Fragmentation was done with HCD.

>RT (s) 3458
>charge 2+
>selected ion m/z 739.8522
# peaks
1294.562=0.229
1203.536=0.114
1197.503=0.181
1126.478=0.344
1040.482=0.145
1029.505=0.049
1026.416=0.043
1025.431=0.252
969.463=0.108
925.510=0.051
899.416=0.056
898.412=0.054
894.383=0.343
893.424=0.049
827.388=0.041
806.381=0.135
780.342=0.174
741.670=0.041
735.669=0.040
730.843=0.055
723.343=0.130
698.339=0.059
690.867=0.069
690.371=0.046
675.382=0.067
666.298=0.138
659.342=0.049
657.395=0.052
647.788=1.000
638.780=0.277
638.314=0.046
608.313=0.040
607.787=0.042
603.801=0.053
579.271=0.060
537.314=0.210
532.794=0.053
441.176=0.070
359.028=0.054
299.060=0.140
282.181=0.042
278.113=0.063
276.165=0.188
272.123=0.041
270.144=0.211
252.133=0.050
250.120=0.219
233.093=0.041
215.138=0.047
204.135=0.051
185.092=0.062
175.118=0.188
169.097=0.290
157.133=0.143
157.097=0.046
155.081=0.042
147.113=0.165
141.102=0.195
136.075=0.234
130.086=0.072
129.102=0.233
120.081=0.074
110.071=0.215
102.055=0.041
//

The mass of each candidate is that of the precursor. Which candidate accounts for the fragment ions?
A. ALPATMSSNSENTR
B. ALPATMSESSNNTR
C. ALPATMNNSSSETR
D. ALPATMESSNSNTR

The answer is C, ALPATMNNSSSETR.

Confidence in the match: firm
Ions assigned: 175.118 -> y(1), 276.165 -> y(2), 579.271 -> y(5), 666.298 -> y(6), 780.342 -> y(7), 894.383 -> y(8), 1025.431 -> y(9), 1126.478 -> y(10), 1197.503 -> y(11), 1294.562 -> y(12), 647.788 -> y(12)++, 282.181 -> b(3), 1203.536 -> b(12), 638.780 -> y(12)-H2O++, 969.463 -> b(10)-H2O, 157.133 -> a(2), 730.843 -> p-H2O++, 141.102 -> int PA-CO, 169.097 -> int PA, 233.093 -> int TM, 252.133 -> int PAT-H2O, 270.144 -> int PAT, 102.055 -> Imm-E